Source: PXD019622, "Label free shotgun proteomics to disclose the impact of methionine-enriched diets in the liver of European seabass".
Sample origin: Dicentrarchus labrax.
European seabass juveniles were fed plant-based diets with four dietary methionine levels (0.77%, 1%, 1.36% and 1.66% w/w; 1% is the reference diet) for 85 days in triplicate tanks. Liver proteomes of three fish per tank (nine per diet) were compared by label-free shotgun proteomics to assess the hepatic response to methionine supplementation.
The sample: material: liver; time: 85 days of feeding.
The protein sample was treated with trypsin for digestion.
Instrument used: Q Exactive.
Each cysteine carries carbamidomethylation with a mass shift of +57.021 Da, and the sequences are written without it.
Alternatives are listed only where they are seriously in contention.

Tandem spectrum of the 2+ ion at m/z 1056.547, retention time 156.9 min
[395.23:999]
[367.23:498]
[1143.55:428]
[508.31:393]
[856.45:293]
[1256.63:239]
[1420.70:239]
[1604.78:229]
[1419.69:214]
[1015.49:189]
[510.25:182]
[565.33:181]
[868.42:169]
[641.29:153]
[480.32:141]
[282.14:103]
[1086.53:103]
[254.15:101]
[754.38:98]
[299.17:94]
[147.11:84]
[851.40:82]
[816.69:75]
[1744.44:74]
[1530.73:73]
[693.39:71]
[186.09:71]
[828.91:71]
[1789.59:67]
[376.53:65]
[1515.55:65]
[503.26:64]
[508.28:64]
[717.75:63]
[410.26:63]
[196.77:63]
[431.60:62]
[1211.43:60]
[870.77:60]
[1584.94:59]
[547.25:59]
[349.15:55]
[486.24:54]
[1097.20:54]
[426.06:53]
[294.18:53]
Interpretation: [-17.0265]-QGILLGQYLGAFNLMDTFK (very high)
Explained intensity: 81%
Cleavages seen: 15 of 18
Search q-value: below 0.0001
From protein: Epidermal retinal dehydrogenase 2 (LOC127370060, A0A8P4K722)
Position in protein: 281-299
Species: Dicentrarchus labrax
Residues the ladder does not order: Q1-I3, D16-T17
Fragment assignments: y(1)+ 147.11, internal GQ 186.09, a(3)+ 254.15, b(3)+ 282.14, y(2)+ 294.18, internal LGQ 299.17, internal GQY 349.15, a(4)+ 367.23, b(4)+ 395.23, a(5)+ 480.32, b(5)+ 508.31, y(4)+ 510.25, b(6)+ 565.33, y(5)+ 641.29, b(7)+ 693.39, y(6)+ 754.38, b(8)+ 856.45, y(7)+ 868.42, y(8)+ 1015.49, y(9)+ 1086.53, y(10)+ 1143.55, y(11)+ 1256.63, y(12)+ 1419.69, y(12)+ iso1 1420.70, y(13)-NH3+ 1530.73, y(14)+ 1604.78